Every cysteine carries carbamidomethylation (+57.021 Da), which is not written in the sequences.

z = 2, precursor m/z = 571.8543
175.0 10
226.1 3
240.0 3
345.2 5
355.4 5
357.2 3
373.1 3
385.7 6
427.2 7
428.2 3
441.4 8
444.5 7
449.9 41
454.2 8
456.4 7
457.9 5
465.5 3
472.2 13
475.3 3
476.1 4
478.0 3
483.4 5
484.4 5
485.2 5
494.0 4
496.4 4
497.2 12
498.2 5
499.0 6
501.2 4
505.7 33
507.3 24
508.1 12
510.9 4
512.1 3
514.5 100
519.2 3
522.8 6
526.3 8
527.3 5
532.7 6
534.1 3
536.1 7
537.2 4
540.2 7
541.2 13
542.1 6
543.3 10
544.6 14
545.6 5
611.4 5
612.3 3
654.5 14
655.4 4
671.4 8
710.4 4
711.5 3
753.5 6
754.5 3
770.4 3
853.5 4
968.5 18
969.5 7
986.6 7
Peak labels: y1 = 175.0; a3 = 345.2; b3 = 373.1; y6(2+) = 385.7; y3-NH3 = 427.2; y7(2+) = 449.9; b4-H2O = 454.2; b4 = 472.2; y8(2+) = 514.5; y4-NH3 = 526.3; y4 = 543.3; y5-NH3 = 654.5; y5-NH3 iso1 = 655.4; y6-NH3 = 753.5; y6-NH3 iso1 = 754.5; y6 = 770.4; b8 = 968.5; b8 iso1 = 969.5
Proposed peptide: DEKVKVLRR (99%)
Modified residues: none
Chemical formula: C49H91N17O14
Explained intensity: 47%
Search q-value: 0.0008
Source protein: Glucose-6-phosphate 1-dehydrogenase (zwf1, O00091)
Residues: 270-278
Neutral mass: 1141.694 Da
Residues the ladder does not order: V6-R8

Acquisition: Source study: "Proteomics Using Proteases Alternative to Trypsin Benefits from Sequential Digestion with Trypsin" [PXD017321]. Organism: Schizosaccharomyces pombe OY26. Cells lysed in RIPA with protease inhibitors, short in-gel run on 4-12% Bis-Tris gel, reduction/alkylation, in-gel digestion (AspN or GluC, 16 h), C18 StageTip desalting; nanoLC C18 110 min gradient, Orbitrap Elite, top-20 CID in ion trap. The sample: strain: oy26; material: whole cell lysate; extract: in-gel digest with AspN. Proteolytic enzyme: Asp-N. For these measurements the instrument was LTQ Orbitrap Elite and fragmentation was done by CID. MS2 resolution: low (0.5 m/z tolerance).